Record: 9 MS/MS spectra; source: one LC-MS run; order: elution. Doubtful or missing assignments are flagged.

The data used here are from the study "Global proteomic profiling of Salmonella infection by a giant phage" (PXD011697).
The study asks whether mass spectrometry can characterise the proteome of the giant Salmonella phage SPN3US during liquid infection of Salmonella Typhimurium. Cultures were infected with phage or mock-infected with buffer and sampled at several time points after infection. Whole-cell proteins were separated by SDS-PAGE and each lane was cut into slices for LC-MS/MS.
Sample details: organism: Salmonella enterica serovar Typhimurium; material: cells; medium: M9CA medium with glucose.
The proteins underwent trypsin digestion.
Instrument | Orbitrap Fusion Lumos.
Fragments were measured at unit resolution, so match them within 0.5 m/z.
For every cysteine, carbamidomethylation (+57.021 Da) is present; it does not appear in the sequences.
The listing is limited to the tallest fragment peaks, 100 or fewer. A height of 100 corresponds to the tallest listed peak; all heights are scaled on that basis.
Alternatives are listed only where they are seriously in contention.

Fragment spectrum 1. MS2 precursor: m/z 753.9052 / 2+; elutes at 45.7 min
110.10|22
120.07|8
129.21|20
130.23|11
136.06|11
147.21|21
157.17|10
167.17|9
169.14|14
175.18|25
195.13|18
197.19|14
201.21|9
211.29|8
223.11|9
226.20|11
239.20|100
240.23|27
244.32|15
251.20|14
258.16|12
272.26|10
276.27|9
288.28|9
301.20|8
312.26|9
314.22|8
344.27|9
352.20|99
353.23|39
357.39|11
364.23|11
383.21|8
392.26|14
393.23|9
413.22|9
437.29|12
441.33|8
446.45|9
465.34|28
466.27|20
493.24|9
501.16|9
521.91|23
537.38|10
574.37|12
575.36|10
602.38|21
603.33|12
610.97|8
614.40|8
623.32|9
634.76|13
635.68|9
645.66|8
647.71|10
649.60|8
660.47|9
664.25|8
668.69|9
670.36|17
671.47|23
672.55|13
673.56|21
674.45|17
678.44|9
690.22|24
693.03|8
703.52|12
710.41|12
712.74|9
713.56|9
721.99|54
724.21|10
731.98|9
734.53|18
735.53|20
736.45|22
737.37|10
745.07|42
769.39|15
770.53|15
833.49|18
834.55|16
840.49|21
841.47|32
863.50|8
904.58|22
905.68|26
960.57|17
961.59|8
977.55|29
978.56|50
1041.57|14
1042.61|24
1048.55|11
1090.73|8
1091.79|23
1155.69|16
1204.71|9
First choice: THLLHAVGNGIM(ox)AR picked at isotope +1, 80%; THLLHAVGN(deam)GIM(ox)AR, 20%
Precursor neutral mass: 1505.796 Da (M+1 peak)
Fragment ions (top candidate): 239.20 -> b2 | 352.20 -> b3 | 465.34 -> b4 | 175.18 -> y1 | 110.10 -> immonium H | 904.58 -> y9 | 673.56 -> b6 | 602.38 -> b5 | 833.49 -> y8 | 734.53 -> y7 | 1041.57 -> y10 | 574.37 -> a5 | 157.17 -> y1-H2O | 393.23 -> y3

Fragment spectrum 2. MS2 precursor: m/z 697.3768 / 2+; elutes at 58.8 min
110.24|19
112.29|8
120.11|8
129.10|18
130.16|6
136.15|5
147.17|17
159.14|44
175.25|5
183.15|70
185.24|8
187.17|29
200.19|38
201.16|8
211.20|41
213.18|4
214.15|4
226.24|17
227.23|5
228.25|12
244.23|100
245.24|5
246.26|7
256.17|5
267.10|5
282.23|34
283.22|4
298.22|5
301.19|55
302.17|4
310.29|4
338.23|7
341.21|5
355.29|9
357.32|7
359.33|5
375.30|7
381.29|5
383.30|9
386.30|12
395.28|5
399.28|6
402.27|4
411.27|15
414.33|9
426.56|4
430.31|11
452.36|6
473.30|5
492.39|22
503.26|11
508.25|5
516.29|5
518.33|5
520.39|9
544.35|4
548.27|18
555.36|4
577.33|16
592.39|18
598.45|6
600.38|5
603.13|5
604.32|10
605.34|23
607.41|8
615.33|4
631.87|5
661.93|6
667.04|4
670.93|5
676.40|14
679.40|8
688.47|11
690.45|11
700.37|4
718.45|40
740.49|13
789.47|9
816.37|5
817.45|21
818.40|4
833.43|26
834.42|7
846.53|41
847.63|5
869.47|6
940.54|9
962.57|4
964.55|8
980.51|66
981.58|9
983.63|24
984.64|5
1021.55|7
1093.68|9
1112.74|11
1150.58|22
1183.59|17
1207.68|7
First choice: (+26)-ALAEHGIVFGEPK, 75%
Precursor neutral mass: 1392.739 Da
Fragment ions: 244.23 -> y2 | 183.15 -> a2 | 211.20 -> b2 | 846.53 -> y8 | 718.45 -> b7 | 282.23 -> b3 | 983.63 -> y9 | 605.34 -> b6 | 492.39 -> y9^2 | 1150.58 -> b11 | 817.45 -> b8 | 110.24 -> immonium H | 548.27 -> b5 | 592.39 -> y11^2 | 129.10 -> y1-H2O | 147.17 -> y1 | 226.24 -> y2-H2O | 1183.59 -> y11 | 577.33 -> y5 | 411.27 -> b4 | 676.40 -> y6 | 386.30 -> y7-H2O^2 | 690.45 -> a7 | 1112.74 -> y10 | 688.47 -> precursor-H2O^2 | 430.31 -> y4 | 383.30 -> a4 | 520.39 -> a5 | 789.47 -> y7 | 355.29 -> y3-H2O | 120.11 -> immonium F | 964.55 -> b9 | 1021.55 -> b10 | 984.64 -> y9 M+1 | 847.63 -> y8 M+1 | 395.28 -> y7^2 | 818.40 -> b8 M+1 | 700.37 -> b7-H2O

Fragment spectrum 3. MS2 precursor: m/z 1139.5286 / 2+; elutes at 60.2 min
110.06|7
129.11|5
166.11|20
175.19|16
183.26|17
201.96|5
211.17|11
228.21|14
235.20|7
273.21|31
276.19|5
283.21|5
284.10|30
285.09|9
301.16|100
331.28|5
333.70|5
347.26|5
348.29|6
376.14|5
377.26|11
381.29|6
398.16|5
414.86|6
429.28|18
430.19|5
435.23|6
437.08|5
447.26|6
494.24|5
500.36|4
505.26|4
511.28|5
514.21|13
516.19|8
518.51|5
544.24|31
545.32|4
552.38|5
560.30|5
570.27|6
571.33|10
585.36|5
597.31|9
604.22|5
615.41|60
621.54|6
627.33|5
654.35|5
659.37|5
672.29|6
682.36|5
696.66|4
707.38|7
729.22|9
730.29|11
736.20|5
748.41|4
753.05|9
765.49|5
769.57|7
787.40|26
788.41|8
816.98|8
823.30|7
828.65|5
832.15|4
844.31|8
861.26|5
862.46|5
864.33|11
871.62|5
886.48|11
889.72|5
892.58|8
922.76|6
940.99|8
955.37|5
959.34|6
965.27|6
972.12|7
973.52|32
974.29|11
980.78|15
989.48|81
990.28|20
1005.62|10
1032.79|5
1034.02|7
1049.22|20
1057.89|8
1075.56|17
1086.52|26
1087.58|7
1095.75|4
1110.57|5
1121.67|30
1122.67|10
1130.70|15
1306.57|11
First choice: YHPLW(diox)DQGYLSVGDTHTTR, 90%
Cleavages seen: 16 of 18
Precursor neutral mass: 2277.043 Da
Fragment ions: 301.16 -> b2 | 989.48 -> y17^2 | 615.41 -> y5 | 973.52 -> y9 | 544.24 -> y10^2 | 273.21 -> a2 | 1086.52 -> y10 | 787.40 -> y7 | 1049.22 -> y18-H2O^2 | 175.19 -> y1 | 1130.70 -> precursor-H2O^2 | 514.21 -> y4 | 377.26 -> y3 | 730.29 -> y6 | 1306.57 -> y12 | 886.48 -> y8 | 597.31 -> y5-H2O | 729.22 -> b5 | 788.41 -> y7 M+1 | 844.31 -> b6 | 940.99 -> y16^2 | 110.06 -> immonium H | 1087.58 -> y10 M+1 | 276.19 -> y2 | 283.21 -> b2-H2O | 398.16 -> b3 | 511.28 -> b4

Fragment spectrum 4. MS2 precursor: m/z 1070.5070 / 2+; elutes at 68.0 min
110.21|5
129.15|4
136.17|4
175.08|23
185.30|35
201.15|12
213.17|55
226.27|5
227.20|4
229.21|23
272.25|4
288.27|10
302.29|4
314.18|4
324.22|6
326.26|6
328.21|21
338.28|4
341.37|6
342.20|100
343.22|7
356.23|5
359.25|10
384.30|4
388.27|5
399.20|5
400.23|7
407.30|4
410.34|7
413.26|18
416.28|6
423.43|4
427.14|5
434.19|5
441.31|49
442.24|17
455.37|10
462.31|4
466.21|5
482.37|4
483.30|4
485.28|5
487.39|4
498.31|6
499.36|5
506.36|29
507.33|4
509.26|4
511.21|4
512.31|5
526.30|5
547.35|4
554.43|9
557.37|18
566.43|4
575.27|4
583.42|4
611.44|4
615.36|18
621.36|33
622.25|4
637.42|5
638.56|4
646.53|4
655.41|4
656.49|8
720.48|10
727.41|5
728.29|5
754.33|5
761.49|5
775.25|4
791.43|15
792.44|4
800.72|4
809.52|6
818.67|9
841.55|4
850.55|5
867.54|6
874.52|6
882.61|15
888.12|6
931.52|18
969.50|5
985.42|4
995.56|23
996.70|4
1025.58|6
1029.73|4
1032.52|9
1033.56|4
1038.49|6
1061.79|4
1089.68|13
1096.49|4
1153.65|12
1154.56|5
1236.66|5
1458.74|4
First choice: IVEVLGDNM(ox)GTGM(diox)AVDMALR, 45%; IVEVLGDNM(ox)GTGMAVDM(diox)ALR, 45%
Precursor neutral mass: 2138.999 Da
Fragment ions (top candidate): 342.20 -> b3 | 213.17 -> b2 | 441.31 -> b4 | 185.30 -> a2 | 175.08 -> y1 | 995.56 -> y9 | 413.26 -> a4 | 442.24 -> b4 M+1 | 1153.65 -> y11 | 288.27 -> y2 | 359.25 -> y3 | 554.43 -> b5 | 324.22 -> b3-H2O | 526.30 -> a5 | 1154.56 -> y11 M+1 | 969.50 -> b9-H2O | 314.18 -> a3 | 996.70 -> y9 M+1 | 423.43 -> b4-H2O | 611.44 -> b6 | 1096.49 -> y10 | 583.42 -> a6

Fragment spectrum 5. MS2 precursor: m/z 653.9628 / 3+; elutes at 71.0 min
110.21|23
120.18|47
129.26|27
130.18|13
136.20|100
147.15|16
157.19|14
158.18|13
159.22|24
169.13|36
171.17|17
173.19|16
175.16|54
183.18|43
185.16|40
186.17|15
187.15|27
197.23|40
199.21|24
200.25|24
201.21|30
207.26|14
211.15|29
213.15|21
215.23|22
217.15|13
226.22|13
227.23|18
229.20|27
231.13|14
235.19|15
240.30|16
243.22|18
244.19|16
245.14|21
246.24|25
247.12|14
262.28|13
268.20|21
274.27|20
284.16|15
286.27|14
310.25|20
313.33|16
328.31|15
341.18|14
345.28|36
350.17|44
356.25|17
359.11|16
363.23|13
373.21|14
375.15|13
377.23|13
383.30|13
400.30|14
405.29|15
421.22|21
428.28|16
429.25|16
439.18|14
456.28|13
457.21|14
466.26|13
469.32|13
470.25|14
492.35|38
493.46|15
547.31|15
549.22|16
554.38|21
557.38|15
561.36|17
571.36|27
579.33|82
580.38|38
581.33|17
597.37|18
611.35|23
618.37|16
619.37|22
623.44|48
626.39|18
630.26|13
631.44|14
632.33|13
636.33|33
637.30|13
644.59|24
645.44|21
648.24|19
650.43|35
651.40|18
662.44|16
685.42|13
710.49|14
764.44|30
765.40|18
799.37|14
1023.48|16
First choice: DAYAQLSSDDENASFAVR picked at isotope +1, 99%
Cleavages seen: 12 of 17
Precursor neutral mass: 1958.867 Da (M+1 peak)
Fragment ions: 136.20 -> immonium Y | 579.33 -> y5 | 175.16 -> y1 | 120.18 -> immonium F | 350.17 -> b3 | 580.38 -> y5 M+1 | 492.35 -> y4 | 169.13 -> b2-H2O | 345.28 -> y3 | 650.43 -> y6 | 764.44 -> y7 | 187.15 -> b2 | 421.22 -> b4 | 274.27 -> y2 | 651.40 -> y6 M+1 | 765.40 -> y7 M+1 | 561.36 -> y5-H2O | 549.22 -> b5 | 662.44 -> b6 | 493.46 -> y4 M+1 | 157.19 -> y1-H2O

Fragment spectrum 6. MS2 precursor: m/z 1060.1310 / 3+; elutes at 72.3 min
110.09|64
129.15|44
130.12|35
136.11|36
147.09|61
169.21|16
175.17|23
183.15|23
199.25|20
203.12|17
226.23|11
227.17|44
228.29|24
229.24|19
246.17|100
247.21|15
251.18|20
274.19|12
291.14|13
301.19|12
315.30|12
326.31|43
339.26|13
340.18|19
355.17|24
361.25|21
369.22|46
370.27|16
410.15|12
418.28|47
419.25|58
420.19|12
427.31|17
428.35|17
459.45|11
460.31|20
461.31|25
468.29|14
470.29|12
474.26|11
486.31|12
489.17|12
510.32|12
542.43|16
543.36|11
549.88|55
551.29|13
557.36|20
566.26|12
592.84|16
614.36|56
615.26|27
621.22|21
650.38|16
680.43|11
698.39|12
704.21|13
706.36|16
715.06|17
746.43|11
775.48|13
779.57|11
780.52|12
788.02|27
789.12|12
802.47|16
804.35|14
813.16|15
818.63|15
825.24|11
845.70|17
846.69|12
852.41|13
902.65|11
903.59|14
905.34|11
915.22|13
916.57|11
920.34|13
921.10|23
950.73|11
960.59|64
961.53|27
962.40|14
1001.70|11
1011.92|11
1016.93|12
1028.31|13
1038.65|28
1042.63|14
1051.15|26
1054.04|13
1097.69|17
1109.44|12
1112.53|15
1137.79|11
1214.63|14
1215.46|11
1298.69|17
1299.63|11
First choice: CMQM(ox)AMHGVDTPIDYLN(deam)SHGTSTPVGDVK, 40%; CMQMAM(ox)HGVDTPIDYLN(deam)SHGTSTPVGDVK, 35%; CM(ox)QMAMHGVDTPIDYLN(deam)SHGTSTPVGDVK, 15%
Precursor neutral mass: 3177.371 Da
Fragment ions (top candidate): 246.17 -> y2 | 110.09 -> immonium H | 960.59 -> y10 | 147.09 -> y1 | 614.36 -> y6 | 418.28 -> y4 | 129.15 -> y1-H2O | 136.11 -> immonium Y | 615.26 -> y6 M+1 | 961.53 -> y10 M+1 | 621.22 -> b5-NH3 | 361.25 -> y3 | 1097.69 -> y11 | 802.47 -> y8 | 592.84 -> y12^2 | 903.59 -> y9 | 902.65 -> y17^2 | 1299.63 -> y13 | 1001.70 -> y19^2

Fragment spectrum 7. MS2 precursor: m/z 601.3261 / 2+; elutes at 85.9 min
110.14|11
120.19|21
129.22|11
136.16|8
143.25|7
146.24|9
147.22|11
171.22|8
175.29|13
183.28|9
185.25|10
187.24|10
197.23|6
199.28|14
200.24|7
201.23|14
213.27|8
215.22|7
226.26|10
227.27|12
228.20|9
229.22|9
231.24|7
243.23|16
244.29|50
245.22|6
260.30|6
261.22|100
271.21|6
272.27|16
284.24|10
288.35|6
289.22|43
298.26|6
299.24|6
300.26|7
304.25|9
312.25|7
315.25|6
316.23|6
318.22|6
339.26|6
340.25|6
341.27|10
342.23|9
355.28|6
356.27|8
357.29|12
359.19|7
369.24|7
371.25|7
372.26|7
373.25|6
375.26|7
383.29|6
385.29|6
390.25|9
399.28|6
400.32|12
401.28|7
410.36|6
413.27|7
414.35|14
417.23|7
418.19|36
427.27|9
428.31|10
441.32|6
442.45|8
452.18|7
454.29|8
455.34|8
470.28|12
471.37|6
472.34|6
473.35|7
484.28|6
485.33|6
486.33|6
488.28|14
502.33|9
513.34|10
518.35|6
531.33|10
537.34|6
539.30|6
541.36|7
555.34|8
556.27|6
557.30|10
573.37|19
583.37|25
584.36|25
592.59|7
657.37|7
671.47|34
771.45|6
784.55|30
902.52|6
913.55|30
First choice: (+26)-DFELSGIGLPK, 70%
Precursor neutral mass: 1200.638 Da
Fragment ions: 261.22 -> a2 | 244.29 -> y2 | 289.22 -> b2 | 418.19 -> b3 | 671.47 -> y7 | 784.55 -> y8 | 913.55 -> y9 | 120.19 -> immonium F | 414.35 -> y4 | 357.29 -> y3 | 129.22 -> y1-H2O | 147.22 -> y1 | 531.33 -> b4 | 226.26 -> y2-H2O | 513.34 -> b4-H2O | 390.25 -> a3 | 657.37 -> b6-H2O | 271.21 -> b2-H2O | 339.26 -> y3-H2O

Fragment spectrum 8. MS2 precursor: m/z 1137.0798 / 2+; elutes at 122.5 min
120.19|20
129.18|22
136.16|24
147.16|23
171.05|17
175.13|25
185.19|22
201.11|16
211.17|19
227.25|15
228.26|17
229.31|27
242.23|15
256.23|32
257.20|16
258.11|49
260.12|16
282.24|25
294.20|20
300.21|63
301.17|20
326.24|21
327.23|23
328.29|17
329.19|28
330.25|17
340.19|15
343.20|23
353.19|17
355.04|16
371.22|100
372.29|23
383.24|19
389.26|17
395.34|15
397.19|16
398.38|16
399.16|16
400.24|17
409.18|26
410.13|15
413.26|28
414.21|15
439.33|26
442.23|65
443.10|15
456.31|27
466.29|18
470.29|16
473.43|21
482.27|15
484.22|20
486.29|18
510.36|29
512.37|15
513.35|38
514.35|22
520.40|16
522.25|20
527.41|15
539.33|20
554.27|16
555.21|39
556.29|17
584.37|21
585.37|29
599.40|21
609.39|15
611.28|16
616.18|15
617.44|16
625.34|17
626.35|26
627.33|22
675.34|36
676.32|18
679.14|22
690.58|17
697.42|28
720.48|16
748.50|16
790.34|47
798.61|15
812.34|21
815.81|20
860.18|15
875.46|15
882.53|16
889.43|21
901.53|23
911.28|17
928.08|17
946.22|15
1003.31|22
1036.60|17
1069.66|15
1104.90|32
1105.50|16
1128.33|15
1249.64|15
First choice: LDAALAAADVLVM(ox)LVDHDEFK picked at isotope +1, 99%
Cleavages seen: 12 of 20
Precursor neutral mass: 2272.145 Da (M+1 peak)
Fragment ions: 371.22 -> b4 | 300.21 -> b3 | 790.34 -> y6 | 555.21 -> b6 | 675.34 -> y5 | 697.42 -> b8 | 456.31 -> a5 | 626.35 -> b7 | 282.24 -> b3-H2O | 147.16 -> y1 | 372.29 -> b4 M+1 | 343.20 -> a4 | 812.34 -> b9 | 889.43 -> y7 | 294.20 -> y2 | 484.22 -> b5 | 120.19 -> immonium F | 211.17 -> b2-H2O | 676.32 -> y5 M+1 | 466.29 -> b5-H2O | 556.29 -> b6 M+1 | 353.19 -> b4-H2O | 201.11 -> a2 | 527.41 -> a6

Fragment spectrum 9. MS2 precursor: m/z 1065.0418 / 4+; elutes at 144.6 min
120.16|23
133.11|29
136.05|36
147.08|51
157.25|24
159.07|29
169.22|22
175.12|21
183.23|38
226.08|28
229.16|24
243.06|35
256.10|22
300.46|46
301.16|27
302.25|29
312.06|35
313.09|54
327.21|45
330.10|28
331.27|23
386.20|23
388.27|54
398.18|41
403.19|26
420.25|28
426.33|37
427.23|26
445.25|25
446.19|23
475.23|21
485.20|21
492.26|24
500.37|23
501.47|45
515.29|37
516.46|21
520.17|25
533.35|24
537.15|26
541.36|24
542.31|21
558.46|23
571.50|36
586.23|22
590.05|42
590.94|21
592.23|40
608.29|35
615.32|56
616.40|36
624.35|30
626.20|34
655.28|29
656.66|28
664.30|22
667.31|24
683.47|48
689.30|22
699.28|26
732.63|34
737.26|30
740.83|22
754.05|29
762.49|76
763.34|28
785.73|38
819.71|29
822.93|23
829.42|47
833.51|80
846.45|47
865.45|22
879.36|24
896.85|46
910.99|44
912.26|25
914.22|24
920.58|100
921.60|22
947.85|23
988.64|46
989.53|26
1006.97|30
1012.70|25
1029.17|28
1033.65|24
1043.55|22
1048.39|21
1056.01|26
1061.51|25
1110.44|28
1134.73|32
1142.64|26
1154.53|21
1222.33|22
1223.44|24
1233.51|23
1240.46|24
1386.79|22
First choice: QSNLCLEIALPTKPLNDVNDEN(deam)GEIALCTLSAFNLGAIK, 45%; QSNLCLEIALPTKPLNDVN(deam)DENGEIALCTLSAFNLGAIK, 15%; QSNLCLEIALPTKPLN(deam)DVNDENGEIALCTLSAFNLGAIK, 15%; QSNLCLEIALPTKPLNDVNDENGEIALCTLSAFNLGAIK picked at isotope +1, 10%
Precursor neutral mass: 4256.138 Da
Fragment ions (top candidate): 920.58 -> y9 | 833.51 -> y8 | 762.49 -> y7 | 615.32 -> y6 | 388.27 -> y4 | 313.09 -> b3-NH3 | 147.08 -> y1 | 501.47 -> y5 | 1134.73 -> y11 | 302.25 -> a3 or b5^2 | 763.34 -> y7 M+1 | 330.10 -> b3 | 1142.64 -> b10 | 699.28 -> b6-NH3 | 1033.65 -> y10 | 331.27 -> y3 | 120.16 -> immonium F | 921.60 -> y9 M+1 | 586.23 -> b5-NH3